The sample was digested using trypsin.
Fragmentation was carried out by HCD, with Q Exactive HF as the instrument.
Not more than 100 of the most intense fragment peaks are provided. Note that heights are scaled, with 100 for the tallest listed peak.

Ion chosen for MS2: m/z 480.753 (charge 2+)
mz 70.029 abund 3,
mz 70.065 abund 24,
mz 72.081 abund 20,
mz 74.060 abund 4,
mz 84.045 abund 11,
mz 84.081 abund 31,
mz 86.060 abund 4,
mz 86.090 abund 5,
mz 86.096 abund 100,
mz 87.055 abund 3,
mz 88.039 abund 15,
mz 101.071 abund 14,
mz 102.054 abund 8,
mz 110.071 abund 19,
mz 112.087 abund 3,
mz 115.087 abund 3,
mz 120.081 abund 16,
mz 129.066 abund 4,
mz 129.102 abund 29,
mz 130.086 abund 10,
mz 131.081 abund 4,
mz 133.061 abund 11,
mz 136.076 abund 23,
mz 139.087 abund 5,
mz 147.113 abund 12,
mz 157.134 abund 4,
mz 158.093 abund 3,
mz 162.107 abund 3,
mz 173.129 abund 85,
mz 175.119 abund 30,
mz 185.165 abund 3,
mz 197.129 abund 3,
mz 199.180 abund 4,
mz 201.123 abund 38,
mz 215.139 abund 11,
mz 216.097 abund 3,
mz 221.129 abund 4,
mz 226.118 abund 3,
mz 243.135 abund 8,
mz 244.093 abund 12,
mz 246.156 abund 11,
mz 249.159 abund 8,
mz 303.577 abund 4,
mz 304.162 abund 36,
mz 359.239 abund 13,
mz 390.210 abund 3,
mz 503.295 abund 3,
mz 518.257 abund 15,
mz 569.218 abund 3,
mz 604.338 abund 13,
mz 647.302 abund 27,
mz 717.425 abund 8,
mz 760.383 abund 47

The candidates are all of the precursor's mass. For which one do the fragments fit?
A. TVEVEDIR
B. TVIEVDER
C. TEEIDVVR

TVIEVDER, listed as B.

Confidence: high, 99%
Fragment annotation: 175.12 y1, 304.16 y2, 518.26 y4, 647.30 y5, 760.38 y6, 201.12 b2, 158.09 y1-NH3, 74.06 a1, 173.13 a2, 215.14 internal IE-CO, 243.14 internal IE, 72.08 V immonium, 84.05 E-H2O immonium, 86.10 L/I immonium, 88.04 D immonium, 102.05 E immonium, 112.09 R-NH3 immonium